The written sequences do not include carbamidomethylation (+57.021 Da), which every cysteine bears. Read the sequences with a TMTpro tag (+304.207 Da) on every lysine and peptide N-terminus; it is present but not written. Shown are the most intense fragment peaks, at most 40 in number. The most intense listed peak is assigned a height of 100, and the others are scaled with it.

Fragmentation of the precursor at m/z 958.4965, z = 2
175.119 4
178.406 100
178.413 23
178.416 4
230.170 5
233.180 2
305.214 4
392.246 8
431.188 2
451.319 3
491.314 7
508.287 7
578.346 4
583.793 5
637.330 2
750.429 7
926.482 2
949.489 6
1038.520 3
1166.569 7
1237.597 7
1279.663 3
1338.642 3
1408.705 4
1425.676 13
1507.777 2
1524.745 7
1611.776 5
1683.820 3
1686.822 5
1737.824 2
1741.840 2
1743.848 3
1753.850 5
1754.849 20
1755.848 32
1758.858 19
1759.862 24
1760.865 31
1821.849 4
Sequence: SVSTACQQLEVFSR
Assignment confidence: 99%
Mods: only the fixed ones | Chemical formula: C75[13C]7H135N21[15N]2O27S | Calculated mass: 1914.9794 Da | Precursor error: -0.5 ppm | Share of listed intensity explained: 24% | Bonds covered: 11 of 13 | Organism: Homo sapiens | Cleavage: one end was not made by the enzyme | Stretches of unproven order: C6-Q7, F12-S13
Peak annotations:
175.119 4 y1
178.406 100 unassigned
178.413 23 unassigned
178.416 4 unassigned
230.170 5 unassigned
233.180 2 unassigned
305.214 4 tag ion
392.246 8 b1
431.188 2 unassigned
451.319 3 unassigned
491.314 7 b2
508.287 7 y4
578.346 4 b3
583.793 5 unassigned
637.330 2 y5
750.429 7 b5
926.482 2 unassigned
949.489 6 prec-18^2
1038.520 3 b7
1166.569 7 b8
1237.597 7 y10
1279.663 3 b9
1338.642 3 y11
1408.705 4 b10
1425.676 13 y12
1507.777 2 b11
1524.745 7 y13
1611.776 5 unassigned
1683.820 3 unassigned
1686.822 5 unassigned
1737.824 2 unassigned
1741.840 2 unassigned
1743.848 3 unassigned
1753.850 5 unassigned
1754.849 20 unassigned
1755.848 32 unassigned
1758.858 19 unassigned
1759.862 24 unassigned
1760.865 31 unassigned
1821.849 4 unassigned

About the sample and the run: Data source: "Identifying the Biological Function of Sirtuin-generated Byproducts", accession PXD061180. Derived from Homo sapiens. Proteins were digested with trypsin. Instrument: Orbitrap Fusion Lumos, HCD.